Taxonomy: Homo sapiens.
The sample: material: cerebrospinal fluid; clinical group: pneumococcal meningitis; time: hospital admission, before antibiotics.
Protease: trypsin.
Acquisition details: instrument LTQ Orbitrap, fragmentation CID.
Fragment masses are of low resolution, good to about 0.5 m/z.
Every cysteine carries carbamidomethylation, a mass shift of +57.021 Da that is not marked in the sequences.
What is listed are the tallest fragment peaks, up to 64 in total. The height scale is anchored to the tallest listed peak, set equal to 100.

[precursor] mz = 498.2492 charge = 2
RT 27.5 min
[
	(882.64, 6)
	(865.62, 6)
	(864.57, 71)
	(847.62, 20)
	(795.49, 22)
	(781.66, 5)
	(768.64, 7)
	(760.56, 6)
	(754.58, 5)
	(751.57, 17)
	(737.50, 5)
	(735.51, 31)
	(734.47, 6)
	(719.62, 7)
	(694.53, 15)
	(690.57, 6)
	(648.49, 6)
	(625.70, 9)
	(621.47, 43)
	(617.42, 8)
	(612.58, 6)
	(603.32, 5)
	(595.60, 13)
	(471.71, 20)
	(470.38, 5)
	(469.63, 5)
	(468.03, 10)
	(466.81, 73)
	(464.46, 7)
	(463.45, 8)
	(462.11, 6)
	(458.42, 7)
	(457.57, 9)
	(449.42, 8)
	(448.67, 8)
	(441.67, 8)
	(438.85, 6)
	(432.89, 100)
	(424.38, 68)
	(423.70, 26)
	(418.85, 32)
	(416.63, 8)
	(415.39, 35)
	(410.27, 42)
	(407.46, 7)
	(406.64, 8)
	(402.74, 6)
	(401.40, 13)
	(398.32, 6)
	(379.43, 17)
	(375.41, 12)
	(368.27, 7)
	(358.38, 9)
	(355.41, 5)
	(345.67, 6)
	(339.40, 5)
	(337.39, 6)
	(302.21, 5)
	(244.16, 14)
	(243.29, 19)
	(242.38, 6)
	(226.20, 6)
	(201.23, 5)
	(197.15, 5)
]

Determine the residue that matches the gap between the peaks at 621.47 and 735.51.
The residue matching the gap of 114.04 is asparagine (N), residue mass 114.04.

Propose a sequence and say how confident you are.
LQHLENEL - 99%

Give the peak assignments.
m/z 375.41: y(3) +NEL
m/z 617.42: y(5) +LE
m/z 754.58: y(6) +H
m/z 882.64: y(7) +Q
m/z 242.38: b(2) +LQ
m/z 379.43: b(3) +H
m/z 621.47: b(5) +LE
m/z 735.51: b(6) +N
m/z 864.57: b(7) +E
m/z 243.29: y(2)-H2O
m/z 358.38: y(3)-NH3
m/z 737.50: y(6)-NH3
m/z 432.89: b(7)^2+ or y(7)-H2O^2+

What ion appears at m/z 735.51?
The peak at m/z 735.51 is assigned to b(6), which represents the first 6 residues (LQHLEN), charge 1+.

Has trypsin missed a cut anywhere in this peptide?
No missed sites.

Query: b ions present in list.
b2, b3, b5, b6 and b7.